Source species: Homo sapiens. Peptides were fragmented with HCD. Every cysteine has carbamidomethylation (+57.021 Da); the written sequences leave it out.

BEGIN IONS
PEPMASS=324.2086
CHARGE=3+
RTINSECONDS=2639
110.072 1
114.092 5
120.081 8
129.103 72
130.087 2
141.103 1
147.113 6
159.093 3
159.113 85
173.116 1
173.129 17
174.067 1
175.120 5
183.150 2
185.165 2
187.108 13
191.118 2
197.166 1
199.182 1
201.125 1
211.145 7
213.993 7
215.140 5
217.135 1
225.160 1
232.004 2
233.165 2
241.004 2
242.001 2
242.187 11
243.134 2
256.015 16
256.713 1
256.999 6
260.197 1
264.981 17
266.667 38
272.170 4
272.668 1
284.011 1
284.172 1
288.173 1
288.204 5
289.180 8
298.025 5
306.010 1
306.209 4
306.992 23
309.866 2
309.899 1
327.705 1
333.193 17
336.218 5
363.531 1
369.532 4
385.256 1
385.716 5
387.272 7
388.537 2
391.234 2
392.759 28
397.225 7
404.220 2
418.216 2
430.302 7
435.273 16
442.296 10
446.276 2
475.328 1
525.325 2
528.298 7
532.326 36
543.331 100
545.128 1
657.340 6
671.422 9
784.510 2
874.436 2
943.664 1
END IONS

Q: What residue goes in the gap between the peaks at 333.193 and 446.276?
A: A gap of 113.083 fits leucine or isoleucine (L/I), residue mass 113.084.

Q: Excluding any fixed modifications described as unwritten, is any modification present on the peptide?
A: No modifications to list.

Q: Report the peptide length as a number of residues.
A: A total of 8 residues.

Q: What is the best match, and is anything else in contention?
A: SVLKPLWK 99%

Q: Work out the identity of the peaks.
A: 147.11 y1+ | 333.19 y2+ | 446.28 y3+ | 543.33 y4+ | 272.17 y4++ | 671.42 y5+ | 336.22 y5++ | 784.51 y6+ | 392.76 y6++ | 442.30 y7++ | 187.11 b2+ | 129.10 y1-H2O+ | 130.09 y1-NH3+ | 327.71 y5-NH3++ | 159.11 a2+ | 183.15 int. PL-CO | 211.15 int. PL | 242.19 int. LK | 397.23 int. PLW | 159.09 imm(W)

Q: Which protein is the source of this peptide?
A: Splicing factor 3B subunit 1 (SF3B1, O75533), residues 726 to 733.

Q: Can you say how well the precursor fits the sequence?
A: Theoretical m/z 324.2077; mass error +2.9 ppm.